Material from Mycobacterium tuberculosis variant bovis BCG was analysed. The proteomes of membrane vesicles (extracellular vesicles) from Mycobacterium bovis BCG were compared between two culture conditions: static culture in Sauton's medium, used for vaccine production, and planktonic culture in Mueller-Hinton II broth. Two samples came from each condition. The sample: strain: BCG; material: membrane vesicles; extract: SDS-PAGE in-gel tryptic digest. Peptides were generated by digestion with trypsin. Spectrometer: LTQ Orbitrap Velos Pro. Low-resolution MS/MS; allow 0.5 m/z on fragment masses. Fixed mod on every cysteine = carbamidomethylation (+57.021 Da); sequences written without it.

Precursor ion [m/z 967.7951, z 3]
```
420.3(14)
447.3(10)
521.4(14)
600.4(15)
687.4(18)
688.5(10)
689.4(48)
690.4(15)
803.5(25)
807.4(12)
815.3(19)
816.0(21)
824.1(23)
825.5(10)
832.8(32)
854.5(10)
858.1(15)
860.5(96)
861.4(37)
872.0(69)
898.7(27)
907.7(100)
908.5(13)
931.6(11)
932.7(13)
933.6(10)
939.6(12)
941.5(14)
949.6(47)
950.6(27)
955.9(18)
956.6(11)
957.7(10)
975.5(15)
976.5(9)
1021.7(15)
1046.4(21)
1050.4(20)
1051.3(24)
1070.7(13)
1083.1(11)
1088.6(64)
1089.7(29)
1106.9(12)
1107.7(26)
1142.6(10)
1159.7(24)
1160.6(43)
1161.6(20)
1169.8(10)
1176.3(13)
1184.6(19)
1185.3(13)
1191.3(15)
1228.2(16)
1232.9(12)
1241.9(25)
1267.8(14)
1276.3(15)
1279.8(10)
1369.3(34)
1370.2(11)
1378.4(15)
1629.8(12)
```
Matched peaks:
420.3 → y3 +SWK
521.4 → y4 +T
689.4 → y6 +PA
975.5 → y9 +DGN
1088.6 → y10 +I
1159.7 → y11 +A
1184.6 → y24++
1228.2 → y25++ +S
447.3 → b4
931.6 → b10
1046.4 → b11 +D
1160.6 → b12 +N
1629.8 → b17
815.3 → b17++
907.7 → b19++ +LA
1106.9 → b23++
1191.3 → b25++ +PA
1241.9 → b26++ +T
1378.4 → b28++ +SW
1276.3 → b27-H2O++
1369.3 → b28-H2O++
803.5 → y7 or b8
860.5 → y8 or b9
1021.7 → y20++ or b21++
1050.4 → y21++ or b22++
1142.6 → b12-H2O or y11-NH3
690.4 → y6 13C
976.5 → y9 13C
1089.7 → y10 13C
1161.6 → b12 13C
Leading candidate: VTVFSPDGGADNPGEADLAIDGNPATSWK
ID confidence: almost certain, 99%
Also possible: none
Elemental formula: C126H189N33O46; Matched intensity: 55%; Backbone bonds with an ion: 13 of 28; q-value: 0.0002; Organism: Mycobacterium tuberculosis